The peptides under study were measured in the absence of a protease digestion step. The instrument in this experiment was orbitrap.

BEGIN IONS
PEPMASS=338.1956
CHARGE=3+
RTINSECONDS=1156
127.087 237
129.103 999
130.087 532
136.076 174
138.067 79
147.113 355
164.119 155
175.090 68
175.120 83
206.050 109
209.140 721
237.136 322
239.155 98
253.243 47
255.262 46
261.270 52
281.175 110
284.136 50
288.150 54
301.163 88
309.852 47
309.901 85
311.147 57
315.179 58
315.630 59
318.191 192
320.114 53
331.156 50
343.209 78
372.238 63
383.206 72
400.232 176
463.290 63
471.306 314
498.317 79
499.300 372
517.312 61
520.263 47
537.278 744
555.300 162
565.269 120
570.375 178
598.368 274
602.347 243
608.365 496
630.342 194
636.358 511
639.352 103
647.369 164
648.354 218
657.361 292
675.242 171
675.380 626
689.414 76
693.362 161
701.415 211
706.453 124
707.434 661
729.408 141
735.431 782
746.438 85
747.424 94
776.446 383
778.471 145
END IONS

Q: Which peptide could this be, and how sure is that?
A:
  HVSGRVVMK [99%]

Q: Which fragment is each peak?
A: 129.103 (y1-H2O), 735.431 (b7), 209.140 (a2), 707.434 (a7), 130.087 (y1-NH3), 636.358 (b6), 608.365 (a6), 776.446 (y7), 147.113 (y1), 237.136 (b2), 400.232 (internal VSGR), 301.163 (internal SGR), 689.414 (y6), 520.263 (b5-NH3)

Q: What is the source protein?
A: AP-2 complex subunit mu (AP2M1, Q96CW1), residues 195 to 203.

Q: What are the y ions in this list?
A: y1, y6 and y7.

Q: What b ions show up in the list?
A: b2, b6 and b7.